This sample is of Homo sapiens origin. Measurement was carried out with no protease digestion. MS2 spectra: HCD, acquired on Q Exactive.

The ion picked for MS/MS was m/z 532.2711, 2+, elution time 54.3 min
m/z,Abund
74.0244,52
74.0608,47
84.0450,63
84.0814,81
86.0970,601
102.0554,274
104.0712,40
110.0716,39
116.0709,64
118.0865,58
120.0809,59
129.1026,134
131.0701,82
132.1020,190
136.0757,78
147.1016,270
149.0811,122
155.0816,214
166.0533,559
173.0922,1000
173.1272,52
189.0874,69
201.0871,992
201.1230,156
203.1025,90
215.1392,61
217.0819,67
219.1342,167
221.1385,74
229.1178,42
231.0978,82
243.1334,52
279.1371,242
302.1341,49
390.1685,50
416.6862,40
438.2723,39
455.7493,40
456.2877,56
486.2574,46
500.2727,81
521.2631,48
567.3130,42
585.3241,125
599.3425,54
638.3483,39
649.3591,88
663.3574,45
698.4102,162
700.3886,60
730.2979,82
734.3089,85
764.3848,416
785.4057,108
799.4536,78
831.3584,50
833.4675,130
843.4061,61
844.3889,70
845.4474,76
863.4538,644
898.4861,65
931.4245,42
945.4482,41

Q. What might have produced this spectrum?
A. AEVDKLELM[Oxidation]
P(correct): 99%
Not ruled out: none found

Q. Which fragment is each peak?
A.
- 84.0450: imm E-H2O
- 84.0814: imm K-NH3
- 86.0970: imm L/I
- 102.0554: imm E
- 166.0533: y(1)
- 173.0922: a(2)
- 201.0871: b(2)
- 201.1230: EV-CO internal
- 215.1392: y(2)-CH4SO
- 229.1178: EV internal
- 243.1334: LE internal
- 279.1371: y(2)
- 390.1685: y(3)-H2O
- 486.2574: DKLE internal
- 500.2727: parent-CH4SO 2+
- 521.2631: y(4)
- 638.3483: b(6)-H2O
- 649.3591: y(5)
- 700.3886: y(6)-CH4SO
- 764.3848: y(6)
- 785.4057: b(7)
- 799.4536: y(7)-CH4SO
- 845.4474: y(7)-H2O
- 863.4538: y(7)
- 898.4861: b(8)

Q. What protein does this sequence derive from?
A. Spindle and kinetochore-associated protein 2 (SKA2, Q8WVK7), residues 3 to 11.